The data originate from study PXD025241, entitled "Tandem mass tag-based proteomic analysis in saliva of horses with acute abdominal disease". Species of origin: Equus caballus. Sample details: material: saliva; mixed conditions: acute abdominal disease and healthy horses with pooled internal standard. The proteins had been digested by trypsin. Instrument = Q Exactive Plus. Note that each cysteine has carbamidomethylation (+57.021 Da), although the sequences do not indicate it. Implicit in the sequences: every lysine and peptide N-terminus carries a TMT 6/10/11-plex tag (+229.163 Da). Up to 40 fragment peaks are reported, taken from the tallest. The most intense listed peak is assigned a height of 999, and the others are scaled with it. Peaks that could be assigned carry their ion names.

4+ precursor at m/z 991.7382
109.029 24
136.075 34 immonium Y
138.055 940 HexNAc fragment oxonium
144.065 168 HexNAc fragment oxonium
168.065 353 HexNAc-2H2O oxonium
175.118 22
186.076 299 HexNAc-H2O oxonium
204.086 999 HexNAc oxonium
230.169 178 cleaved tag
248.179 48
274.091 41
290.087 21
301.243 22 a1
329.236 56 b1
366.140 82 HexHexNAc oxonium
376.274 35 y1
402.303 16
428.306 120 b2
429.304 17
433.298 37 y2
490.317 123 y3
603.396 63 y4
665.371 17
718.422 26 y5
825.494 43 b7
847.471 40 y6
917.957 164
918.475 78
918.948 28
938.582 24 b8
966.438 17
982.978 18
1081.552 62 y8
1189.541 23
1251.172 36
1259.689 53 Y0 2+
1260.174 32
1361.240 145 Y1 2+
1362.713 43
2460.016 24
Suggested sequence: VVPGSGVLNGTQVYAEDLGGK with an N-glycan of about 1445 Da, composition not settled, taking the precursor as the M+1 isotope peak
Assignment confidence: 90%
Measured neutral mass: 3962.924 Da